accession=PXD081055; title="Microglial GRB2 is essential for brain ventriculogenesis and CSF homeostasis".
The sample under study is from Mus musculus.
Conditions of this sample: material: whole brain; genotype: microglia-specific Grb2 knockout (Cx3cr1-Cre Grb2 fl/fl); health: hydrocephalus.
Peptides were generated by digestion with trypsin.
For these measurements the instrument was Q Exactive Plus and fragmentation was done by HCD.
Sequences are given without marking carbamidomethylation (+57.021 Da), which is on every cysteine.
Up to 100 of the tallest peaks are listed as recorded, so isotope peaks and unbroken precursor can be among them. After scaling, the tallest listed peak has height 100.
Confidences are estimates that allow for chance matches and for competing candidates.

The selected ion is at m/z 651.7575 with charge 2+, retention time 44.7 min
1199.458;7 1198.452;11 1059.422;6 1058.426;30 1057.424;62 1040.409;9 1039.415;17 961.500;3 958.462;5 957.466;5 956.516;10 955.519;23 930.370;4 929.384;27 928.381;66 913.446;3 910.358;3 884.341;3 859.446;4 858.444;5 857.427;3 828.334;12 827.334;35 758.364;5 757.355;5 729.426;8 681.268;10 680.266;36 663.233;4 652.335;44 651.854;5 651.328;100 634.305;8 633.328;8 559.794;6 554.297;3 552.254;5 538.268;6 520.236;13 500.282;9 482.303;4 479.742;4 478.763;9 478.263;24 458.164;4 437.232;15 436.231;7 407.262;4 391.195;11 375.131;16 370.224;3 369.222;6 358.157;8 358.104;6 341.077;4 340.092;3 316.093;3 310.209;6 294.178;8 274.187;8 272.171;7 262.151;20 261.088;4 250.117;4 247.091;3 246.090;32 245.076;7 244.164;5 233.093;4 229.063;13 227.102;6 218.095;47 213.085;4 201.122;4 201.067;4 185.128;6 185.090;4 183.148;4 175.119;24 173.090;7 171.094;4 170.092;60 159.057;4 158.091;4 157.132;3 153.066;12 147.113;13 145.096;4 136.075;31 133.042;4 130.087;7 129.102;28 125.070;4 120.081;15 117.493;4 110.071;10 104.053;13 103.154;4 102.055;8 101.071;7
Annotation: 175.119 (y1 +R) | 262.151 (y2 +S) | 391.195 (y3 +E) | 520.236 (y4 +E) | 680.266 (y5 +C) | 827.334 (y6 +F) | 928.381 (y7 +T) | 1057.424 (y8 +E) | 246.090 (b2 +NM) | 375.131 (b3 +E) | 158.091 (y1-NH3) | 663.233 (y5-NH3) | 1039.415 (y8-H2O) | 229.063 (b2-NH3) | 358.104 (b3-NH3) | 218.095 (a2) | 233.093 (int. ME-CO) | 261.088 (int. ME) | 102.055 (immonium E) | 104.053 (immonium M) | 120.081 (immonium F) | 133.042 (immonium C(cam)) | 247.091 (b2 13C) | 681.268 (y5 13C) | 828.334 (y6 13C) | 929.384 (y7 13C) | 1058.426 (y8 13C) | 1059.422 (y8 13C2)
First choice: NMETFCEESR (confidence 0.99)
Mods: only the fixed ones
Molecular formula: C51H79N15O21S2
Calculated mass: 1301.5016 Da
Mass error: -0.9 ppm
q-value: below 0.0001
Species: Mus musculus
Observed mass: 1301.500 Da